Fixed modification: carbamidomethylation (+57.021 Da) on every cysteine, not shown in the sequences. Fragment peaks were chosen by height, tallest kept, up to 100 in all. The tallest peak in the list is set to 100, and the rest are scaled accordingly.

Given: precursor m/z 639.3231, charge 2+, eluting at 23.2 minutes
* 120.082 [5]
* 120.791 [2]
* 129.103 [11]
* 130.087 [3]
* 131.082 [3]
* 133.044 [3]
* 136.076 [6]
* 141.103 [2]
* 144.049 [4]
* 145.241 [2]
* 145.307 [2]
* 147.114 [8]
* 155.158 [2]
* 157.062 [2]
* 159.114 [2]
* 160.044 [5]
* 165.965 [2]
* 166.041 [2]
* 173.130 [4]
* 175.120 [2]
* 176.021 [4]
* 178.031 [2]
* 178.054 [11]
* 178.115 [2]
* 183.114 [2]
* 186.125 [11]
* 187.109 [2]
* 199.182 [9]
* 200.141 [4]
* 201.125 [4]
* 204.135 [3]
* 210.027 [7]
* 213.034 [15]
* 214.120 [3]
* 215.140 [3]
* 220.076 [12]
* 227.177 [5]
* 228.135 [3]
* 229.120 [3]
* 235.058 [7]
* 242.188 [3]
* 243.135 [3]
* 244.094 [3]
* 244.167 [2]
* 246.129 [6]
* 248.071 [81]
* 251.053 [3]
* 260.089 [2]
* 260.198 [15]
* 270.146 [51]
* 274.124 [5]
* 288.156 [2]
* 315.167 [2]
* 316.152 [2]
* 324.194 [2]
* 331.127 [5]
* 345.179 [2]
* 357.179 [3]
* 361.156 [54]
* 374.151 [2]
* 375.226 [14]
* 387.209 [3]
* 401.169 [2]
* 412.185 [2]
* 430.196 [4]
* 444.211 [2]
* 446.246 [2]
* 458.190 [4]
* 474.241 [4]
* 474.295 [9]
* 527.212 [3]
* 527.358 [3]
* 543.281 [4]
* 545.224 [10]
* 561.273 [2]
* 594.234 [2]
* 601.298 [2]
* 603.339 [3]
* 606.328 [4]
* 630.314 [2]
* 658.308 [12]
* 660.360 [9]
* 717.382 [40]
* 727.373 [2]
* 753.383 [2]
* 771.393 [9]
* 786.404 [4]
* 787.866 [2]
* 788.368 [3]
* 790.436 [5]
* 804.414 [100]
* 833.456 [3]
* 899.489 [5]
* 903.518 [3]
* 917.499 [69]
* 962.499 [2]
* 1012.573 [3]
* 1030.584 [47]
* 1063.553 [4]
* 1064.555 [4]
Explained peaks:
* 147.11 = y(1)
* 260.20 = y(2)
* 375.23 = y(3)
* 474.30 = y(4)
* 603.34 = y(5)
* 660.36 = y(6)
* 717.38 = y(7)
* 804.41 = y(8)
* 917.50 = y(9)
* 1030.58 = y(10)
* 248.07 = b(2)
* 361.16 = b(3)
* 474.24 = b(4)
* 561.27 = b(5)
* 129.10 = y(1)-H2O
* 130.09 = y(1)-NH3
* 242.19 = y(2)-H2O
* 786.40 = y(8)-H2O
* 899.49 = y(9)-H2O
* 1012.57 = y(10)-H2O
* 220.08 = a(2)
* 446.25 = a(4)
* 173.13 = int(LS-CO)
* 183.11 = int(LS-H2O)
* 199.18 = int(LL-CO)
* 201.13 = int(LS)
* 227.18 = int(LL)
* 229.12 = int(EV)
* 244.09 = int(GGE)
* 246.13 = int(CL-CO)
* 274.12 = int(CL)
* 315.17 = int(LSGG)
* 331.13 = int(SGGE)
* 387.21 = int(CLL)
* 401.17 = int(GEVD)
* 133.04 = imm(C(cam))
Call: SCLLSGGEVDLK
Probability correct: 99%
Molecular formula: C53H92N14O20S | Precursor error: -1.3 ppm | Share of listed intensity explained: 66% | Taxon: Kuenenia stuttgartiensis

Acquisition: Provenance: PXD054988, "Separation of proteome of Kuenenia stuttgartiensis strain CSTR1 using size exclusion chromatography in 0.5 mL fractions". Organism(s): Candidatus Kuenenia stuttgartensis. French press lysis, SEC (Superdex 200, 100 mM ammonium bicarbonate), GAPDH internal standard, DTT/IAA, trypsin digestion, C18 desalting, nano-LC-MS/MS on Orbitrap Fusion, 60 min gradient. The digesting enzyme was trypsin. Spectra were recorded on Orbitrap Fusion using HCD fragmentation.